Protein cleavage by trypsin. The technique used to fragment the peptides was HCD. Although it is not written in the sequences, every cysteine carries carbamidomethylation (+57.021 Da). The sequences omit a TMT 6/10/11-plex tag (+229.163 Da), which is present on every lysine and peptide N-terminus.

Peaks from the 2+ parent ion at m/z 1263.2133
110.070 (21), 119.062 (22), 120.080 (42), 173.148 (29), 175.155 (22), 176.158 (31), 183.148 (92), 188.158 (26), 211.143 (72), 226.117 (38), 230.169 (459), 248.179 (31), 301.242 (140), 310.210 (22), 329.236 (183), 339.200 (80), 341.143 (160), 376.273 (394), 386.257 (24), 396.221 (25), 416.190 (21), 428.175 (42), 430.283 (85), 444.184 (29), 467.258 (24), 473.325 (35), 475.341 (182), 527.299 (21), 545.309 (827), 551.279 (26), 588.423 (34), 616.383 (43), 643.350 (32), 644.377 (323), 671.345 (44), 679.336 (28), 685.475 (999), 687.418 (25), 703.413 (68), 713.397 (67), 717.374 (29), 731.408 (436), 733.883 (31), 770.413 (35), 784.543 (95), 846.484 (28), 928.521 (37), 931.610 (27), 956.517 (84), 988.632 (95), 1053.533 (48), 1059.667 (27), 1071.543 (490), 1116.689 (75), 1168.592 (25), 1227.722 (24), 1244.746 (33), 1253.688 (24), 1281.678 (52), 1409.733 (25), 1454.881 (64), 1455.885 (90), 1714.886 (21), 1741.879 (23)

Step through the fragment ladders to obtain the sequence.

In neutral form, the 2+ precursor at m/z 1263.2133 has a mass of 2524.412 Da.

Take water plus a proton (19.018) as the start and read the y series from the C-terminus:
y1 376.273: +357.255 = K(+229.16)
y2 475.341: +99.068 = V
y3 588.423: +113.082 = L/I
y4 685.475: +97.052 = P
y5 784.543: +99.068 = V
y6 931.610: +147.067 = F
y7 988.632: +57.022 = G
y8 1059.667: +71.035 = A
y9 1116.689: +57.022 = G
y10 1244.746: +128.057 = Q
y12 1454.881: +210.135 = possibly L/I + P
Interval from the last y ion to the full peptide (MH+): 1070.54 = a stretch of undetermined residues

b series | from N-terminus | start H+ (1.007):
b1 329.236: +328.229 = V with the terminal +229.16
b2 430.283: +101.047 = T
b3 545.309: +115.026 = D
b4 644.377: +99.068 = V
b5 731.408: +87.031 = S
b7 956.517: +225.109 = possibly P + Q
b8 1071.543: +115.026 = D
b9 1168.592: +97.049 = P
b10 1281.678: +113.086 = L/I
b11 1409.733: +128.055 = Q
b? 1741.879: +332.146 = a stretch of undetermined residues

The steps fix VTDVS<gap 225.109>DPLQGAGFVPLVK, where a mass stands for residues that they leave open. Any L could be I.

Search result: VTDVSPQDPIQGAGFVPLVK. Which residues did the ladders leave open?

- PQ: calculated 225.111, observed 225.109
The peptide's calculated mass is 2524.431 Da.

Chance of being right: 99%
Annotation:
120.080  imm F
183.148  int PI-CO
211.143  int PI
226.117  int PQ
230.169  intact tag
301.242  a1
310.210  int VPL
329.236  b1
339.200  int PIQ
341.143  int PQD
376.273  y1
396.221  int PIQG
428.175  int SPQD
430.283  b2
467.258  int PIQGA
475.341  y2
527.299  b3-H2O
545.309  b3
551.279  int PQDPI
588.423  y3
616.383  a4
644.377  b4
679.336  int PQDPIQ
685.475  y4
703.413  a5
713.397  b5-H2O
731.408  b5
784.543  y5
928.521  a7
931.610  y6
956.517  b7
988.632  y7
1053.533  b8-H2O
1059.667  y8
1071.543  b8
1116.689  y9
1168.592  b9
1227.722  y10-NH3
1244.746  y10
1253.688  a10
1281.678  b10
1409.733  b11
1454.881  y12
1455.885  y12 M+1
1741.879  b15